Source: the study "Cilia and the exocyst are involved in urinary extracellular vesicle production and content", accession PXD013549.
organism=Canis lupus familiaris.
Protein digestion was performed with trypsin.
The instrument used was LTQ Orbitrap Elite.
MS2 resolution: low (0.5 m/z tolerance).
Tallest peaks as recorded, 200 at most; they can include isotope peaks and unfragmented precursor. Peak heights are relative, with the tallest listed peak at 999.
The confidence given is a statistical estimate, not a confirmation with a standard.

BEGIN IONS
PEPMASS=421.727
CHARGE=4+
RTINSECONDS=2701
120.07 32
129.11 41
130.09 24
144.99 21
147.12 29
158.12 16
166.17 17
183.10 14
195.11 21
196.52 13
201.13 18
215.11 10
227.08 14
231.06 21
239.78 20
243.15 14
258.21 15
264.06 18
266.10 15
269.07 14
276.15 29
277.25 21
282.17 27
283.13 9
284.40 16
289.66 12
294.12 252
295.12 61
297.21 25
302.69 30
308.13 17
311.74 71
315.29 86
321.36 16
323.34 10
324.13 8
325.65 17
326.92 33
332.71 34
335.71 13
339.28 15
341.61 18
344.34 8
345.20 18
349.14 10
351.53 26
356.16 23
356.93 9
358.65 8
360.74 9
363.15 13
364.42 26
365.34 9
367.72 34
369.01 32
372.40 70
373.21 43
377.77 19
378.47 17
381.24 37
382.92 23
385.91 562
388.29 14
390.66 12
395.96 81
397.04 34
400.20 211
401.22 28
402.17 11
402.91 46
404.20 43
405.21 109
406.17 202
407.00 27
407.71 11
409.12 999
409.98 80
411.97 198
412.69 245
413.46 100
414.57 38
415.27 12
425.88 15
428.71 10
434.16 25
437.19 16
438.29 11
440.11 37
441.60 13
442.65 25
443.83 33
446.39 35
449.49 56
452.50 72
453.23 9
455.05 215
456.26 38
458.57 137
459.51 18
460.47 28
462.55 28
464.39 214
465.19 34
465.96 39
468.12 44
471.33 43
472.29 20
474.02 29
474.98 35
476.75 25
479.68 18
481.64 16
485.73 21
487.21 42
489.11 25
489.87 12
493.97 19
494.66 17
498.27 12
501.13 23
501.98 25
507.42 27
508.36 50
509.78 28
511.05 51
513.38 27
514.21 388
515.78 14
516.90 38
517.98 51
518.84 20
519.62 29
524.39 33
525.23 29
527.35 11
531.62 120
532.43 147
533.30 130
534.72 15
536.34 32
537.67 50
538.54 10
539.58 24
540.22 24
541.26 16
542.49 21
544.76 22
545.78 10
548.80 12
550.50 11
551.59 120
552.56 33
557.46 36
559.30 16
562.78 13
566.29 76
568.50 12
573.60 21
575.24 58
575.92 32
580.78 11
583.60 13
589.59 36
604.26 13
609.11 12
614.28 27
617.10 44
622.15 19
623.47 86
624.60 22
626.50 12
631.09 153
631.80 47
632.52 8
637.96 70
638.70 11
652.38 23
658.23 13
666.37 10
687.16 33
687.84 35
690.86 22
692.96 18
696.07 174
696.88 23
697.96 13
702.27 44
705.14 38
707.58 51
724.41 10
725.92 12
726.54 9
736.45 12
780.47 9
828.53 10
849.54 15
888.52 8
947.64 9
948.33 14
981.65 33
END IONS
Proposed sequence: SGHKPDNIKGNLEFK (prob. 0.99)
Modified residues: none; Formula: C74H118N22O23; Calculated mass: 1682.8740 Da; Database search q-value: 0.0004
Peaks accounted for:
  409.12 y7-H2O(2+)
  514.21 y13(3+)
  294.12 y2
  464.39 b13(3+)
  406.17 y3-NH3
  696.07 b13(2+)
  631.09 b12(2+)
  531.62 y9(2+)
  405.21 y3-H2O
  536.34 y4
  120.07 imm(F)
  147.12 y1
  282.17 b3
  407.00 y3-NH3 iso1
  144.99 b2